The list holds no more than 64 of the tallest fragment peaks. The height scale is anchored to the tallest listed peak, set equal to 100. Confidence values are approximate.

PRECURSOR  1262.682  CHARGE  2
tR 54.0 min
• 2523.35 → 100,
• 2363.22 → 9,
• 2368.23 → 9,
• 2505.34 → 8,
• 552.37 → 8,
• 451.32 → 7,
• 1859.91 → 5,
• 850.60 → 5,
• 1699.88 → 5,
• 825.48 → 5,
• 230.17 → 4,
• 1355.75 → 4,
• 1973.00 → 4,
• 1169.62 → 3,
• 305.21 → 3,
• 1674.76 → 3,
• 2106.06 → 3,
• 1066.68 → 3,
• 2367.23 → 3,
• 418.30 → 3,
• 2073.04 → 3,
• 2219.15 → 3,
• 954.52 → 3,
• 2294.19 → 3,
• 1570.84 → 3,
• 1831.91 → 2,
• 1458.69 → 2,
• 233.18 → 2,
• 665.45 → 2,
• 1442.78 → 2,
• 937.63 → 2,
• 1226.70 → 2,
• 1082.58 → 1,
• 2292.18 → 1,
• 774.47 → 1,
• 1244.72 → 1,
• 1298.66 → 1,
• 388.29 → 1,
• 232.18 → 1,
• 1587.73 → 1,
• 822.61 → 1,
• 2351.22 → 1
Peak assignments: intact tag 305.21 | b1 418.30 | y1 451.32 | y2 552.37 | y3 665.45 | a2 822.61 | y4 825.48 | b2 850.60 | b3 937.63 | y5 954.52 | b4 1066.68 | y6 1082.58 | y7 1169.62 | b5 1226.70 | y8 1298.66 | b6 1355.75 | b7 1442.78 | y9 1458.69 | b8 1570.84 | y10 1587.73 | y11 1674.76 | b9 1699.88 | a10 1831.91 | b10 1859.91 | b11 1973.00
Top candidate: [TMTpro]-LK[TMTpro]SEC[Carbamidomethyl]ESQEC[Carbamidomethyl]ITK[TMTpro] [99%]
Modifications: a TMTpro tag on the N-terminus, a TMTpro tag on K2, carbamidomethylation on C5, carbamidomethylation on C10 and a TMTpro tag on K13; Formula: C88[13C]21H185N21[15N]6O35S2; Monoisotopic mass: 2523.3494 Da; Bond coverage: 12 of 12; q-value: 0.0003; Observed mass: 2523.349 Da; Residues the ladder does not order: none

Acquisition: The biological material was derived from Rattus norvegicus. The sample: material: hippocampus; time: young adult (8 weeks old at start); tmt mix: ethanol gavage and water gavage rats; fraction: 4. Digest: trypsin. Note that the instrument was Q Exactive HF.